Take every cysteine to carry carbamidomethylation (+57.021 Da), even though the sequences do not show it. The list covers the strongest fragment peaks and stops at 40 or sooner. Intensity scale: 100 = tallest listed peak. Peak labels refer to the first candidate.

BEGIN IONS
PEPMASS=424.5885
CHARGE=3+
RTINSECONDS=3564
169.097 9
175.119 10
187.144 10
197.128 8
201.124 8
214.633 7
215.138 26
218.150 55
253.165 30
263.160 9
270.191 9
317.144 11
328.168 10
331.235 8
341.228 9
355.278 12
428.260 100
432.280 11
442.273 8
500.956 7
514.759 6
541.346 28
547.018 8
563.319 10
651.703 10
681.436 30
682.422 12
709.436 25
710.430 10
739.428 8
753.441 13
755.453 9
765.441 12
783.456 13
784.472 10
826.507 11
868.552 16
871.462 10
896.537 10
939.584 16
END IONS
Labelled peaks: 218.15 [y(2)] | 331.24 [y(3)] | 432.28 [y(4)] | 563.32 [y(5)] | 428.26 [b(4)] | 214.63 [b(4) 2+] | 541.35 [b(5)] | 709.44 [b(7)] | 201.12 [y(2)-NH3] | 681.44 [a(7)] | 169.10 [internal PA] | 187.14 [internal TI-CO] | 197.13 [internal TI-H2O] | 215.14 [internal TI] | 270.19 [internal LR] | 341.23 [internal ALR]
Sequence: SALRIPAMTIAK 99%
Mods: none
Elemental formula: C56H102N16O15S
Intensity explained: 57%
Backbone bonds with an ion: 6 of 11
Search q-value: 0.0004
Precursor neutral mass: 1270.744 Da
Order not shown by the fragments: S1-R4, P6-A7, A11-K12

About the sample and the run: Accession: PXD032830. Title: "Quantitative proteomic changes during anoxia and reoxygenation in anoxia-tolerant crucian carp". The sample: organism: Carassius carassius. Peptides were generated by digestion with trypsin. The instrument used was Q Exactive.